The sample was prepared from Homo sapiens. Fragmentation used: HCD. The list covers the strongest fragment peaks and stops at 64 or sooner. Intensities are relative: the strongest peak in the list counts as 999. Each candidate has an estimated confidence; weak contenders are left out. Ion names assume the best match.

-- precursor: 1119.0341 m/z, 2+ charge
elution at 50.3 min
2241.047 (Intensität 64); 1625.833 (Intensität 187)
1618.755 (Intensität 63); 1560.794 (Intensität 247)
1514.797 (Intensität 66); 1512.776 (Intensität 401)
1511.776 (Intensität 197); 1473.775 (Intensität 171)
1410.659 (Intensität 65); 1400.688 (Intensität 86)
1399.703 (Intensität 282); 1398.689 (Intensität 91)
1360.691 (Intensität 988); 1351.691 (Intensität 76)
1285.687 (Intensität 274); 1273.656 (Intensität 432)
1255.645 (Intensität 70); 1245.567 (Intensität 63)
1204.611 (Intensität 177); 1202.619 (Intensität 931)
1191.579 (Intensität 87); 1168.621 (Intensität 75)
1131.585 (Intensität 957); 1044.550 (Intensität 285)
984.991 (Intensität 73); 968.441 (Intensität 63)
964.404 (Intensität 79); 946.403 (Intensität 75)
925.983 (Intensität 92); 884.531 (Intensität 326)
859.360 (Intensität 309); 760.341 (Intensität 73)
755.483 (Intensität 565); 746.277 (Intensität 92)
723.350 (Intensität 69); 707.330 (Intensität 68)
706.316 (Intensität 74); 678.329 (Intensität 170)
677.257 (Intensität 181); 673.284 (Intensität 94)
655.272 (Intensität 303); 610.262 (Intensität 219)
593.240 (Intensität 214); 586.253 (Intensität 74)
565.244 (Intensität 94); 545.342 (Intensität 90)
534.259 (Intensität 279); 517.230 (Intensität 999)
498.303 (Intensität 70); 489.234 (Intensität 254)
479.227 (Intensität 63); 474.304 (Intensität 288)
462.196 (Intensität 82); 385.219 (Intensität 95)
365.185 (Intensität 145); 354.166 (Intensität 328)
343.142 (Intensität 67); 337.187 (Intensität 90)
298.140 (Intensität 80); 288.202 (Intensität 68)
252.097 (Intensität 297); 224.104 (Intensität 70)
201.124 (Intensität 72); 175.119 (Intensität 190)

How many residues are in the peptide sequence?
20 amino acid residues.

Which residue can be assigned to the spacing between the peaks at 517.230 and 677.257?
The gap is 160.027, which matches cysteine (C) with carbamidomethylation, residue mass 160.031.

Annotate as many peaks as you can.
* 175.119 = y1
* 201.124 = int. SL
* 288.202 = y2
* 354.166 = b3
* 474.304 = y4
* 489.234 = a4
* 517.230 = b4
* 545.342 = y5
* 677.257 = b5
* 746.277 = b6-18
* 755.483 = y7
* 859.360 = b7-18
* 884.531 = y8
* 946.403 = b8-18
* 964.404 = b8
* 1044.550 = y9
* 1131.585 = y10
* 1202.619 = y11
* 1255.645 = y12-18
* 1273.656 = y12
* 1360.691 = y13
* 1473.775 = y14
* 1560.794 = y15

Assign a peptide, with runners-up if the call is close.
(-17.03)-QLEYC(+57.02)SLSAASC(+57.02)EPLASVLR, near certain

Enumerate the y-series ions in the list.
y1, y2, y4, y5, y7, y8, y9, y10, y11, y12, y13, y14 and y15.

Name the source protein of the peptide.
Ribonuclease inhibitor (RNH1, P13489), residues 148 to 167.